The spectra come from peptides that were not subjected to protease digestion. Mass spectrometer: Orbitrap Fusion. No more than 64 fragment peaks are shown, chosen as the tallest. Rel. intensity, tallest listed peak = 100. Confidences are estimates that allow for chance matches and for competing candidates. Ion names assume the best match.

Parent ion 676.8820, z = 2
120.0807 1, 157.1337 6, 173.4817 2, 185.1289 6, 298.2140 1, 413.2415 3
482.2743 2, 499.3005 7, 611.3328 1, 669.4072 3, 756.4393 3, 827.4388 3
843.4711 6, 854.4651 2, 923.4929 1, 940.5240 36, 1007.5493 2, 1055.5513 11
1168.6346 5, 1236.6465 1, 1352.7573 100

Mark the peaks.
499.3005 y4 | 669.4072 y6 +GL | 756.4393 y7 +S | 843.4711 y8 +S | 940.5240 y9 +P | 1055.5513 y10 +D | 1168.6346 y11 +I | 185.1289 b2 +AL | 298.2140 b3 +I | 413.2415 b4 +D | 854.4651 b9 | 611.3328 b12^2+ +PNR | 482.2743 y4-17 | 923.4929 y9-17 | 157.1337 a2 | 1352.7573 precursor

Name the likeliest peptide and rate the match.
ALIDPSSGLPNRL (prob. 99%)

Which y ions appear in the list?
y4, y6, y7, y8, y9, y10 and y11.